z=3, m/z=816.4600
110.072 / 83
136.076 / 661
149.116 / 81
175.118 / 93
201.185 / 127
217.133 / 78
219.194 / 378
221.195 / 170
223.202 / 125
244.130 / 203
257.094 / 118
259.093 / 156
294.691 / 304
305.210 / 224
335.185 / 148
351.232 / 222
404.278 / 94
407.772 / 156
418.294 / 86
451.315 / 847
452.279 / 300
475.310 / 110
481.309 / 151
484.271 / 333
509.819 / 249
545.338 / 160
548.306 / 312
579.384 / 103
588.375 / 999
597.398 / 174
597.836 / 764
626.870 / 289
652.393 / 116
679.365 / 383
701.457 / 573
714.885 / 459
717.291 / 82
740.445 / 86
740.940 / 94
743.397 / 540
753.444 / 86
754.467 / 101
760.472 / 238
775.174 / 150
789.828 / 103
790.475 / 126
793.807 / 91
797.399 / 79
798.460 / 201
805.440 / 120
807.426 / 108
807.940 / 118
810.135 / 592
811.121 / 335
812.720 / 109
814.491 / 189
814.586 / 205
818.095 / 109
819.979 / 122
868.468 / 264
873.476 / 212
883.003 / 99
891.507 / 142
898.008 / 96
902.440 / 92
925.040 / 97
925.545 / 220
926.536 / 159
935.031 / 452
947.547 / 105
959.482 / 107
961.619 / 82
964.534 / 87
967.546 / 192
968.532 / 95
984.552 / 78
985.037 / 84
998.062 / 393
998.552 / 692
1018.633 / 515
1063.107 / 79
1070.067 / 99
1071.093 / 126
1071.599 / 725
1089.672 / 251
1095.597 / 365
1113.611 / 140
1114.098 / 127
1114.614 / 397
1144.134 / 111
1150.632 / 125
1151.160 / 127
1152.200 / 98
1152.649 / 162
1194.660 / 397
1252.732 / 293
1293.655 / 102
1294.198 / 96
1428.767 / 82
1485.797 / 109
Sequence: [iTRAQ8plex]-FTVTDVQVYAGFLLHK[iTRAQ8plex] at M+1, probability 90%
PTMs: an iTRAQ 8-plex tag on the N-terminus and an iTRAQ 8-plex tag on K16
Elemental formula: C102[13C]14H180N26[15N]2O29
Monoisotopic mass: 2445.3881 Da
Cleavages seen: 15 of 15
Measured neutral mass: 2446.358 Da (M+1 peak)
Residues whose order the peaks leave open: none
Annotated peaks:
- imm H, 110.072
- imm Y, 136.076
- y2++, 294.691
- cleaved tag, 305.210
- y3++, 351.232
- y4++, 407.772
- y1, 451.315
- b1, 452.279
- y5++, 481.309
- y6++, 509.819
- y7++, 545.338
- y2, 588.375
- y8++, 626.870
- b3, 652.393
- y3, 701.457
- b4, 753.444
- prec-H2O+++, 810.135
- b5, 868.468
- y13++, 898.008
- y14++, 947.547
- y5, 961.619
- b6, 967.546
- y15++, 998.062
- b15++, 998.552
- y6, 1018.633
- y7, 1089.672
- b7, 1095.597
- b8, 1194.660
- y8, 1252.732
- b10, 1428.767
- b11, 1485.797

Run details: Sample organism: Phaeodactylum tricornutum. Recorded for this sample: material: cells. The proteins underwent trypsin digestion. Data acquired on LTQ Orbitrap Velos.